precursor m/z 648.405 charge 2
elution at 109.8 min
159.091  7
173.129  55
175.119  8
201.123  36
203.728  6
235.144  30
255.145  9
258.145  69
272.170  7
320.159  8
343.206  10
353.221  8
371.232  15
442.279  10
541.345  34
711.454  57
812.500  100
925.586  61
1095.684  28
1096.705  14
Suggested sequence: SLGLLTGLVVAPR
Assignment confidence: 99%
Other candidates: none close
Calculated monoisotopic mass: 1294.7973 Da | Explained intensity: 89% | Cleavages seen: 10 of 12 | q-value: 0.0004 | Residues the ladder does not order: S1-L2, G7-L8
Explained peaks:
- 175.119: y1+
- 272.170: y2+
- 343.206: y3+
- 442.279: y4+
- 541.345: y5+
- 711.454: y7+
- 812.500: y8+
- 925.586: y9+
- 1095.684: y11+
- 201.123: b2+
- 258.145: b3+
- 371.232: b4+
- 255.145: y2-NH3+
- 353.221: b4-H2O+
- 173.129: a2+

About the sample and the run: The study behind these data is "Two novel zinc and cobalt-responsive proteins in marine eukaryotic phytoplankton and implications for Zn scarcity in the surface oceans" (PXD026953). For digestion, trypsin was used. Instrument for these spectra: Q Exactive.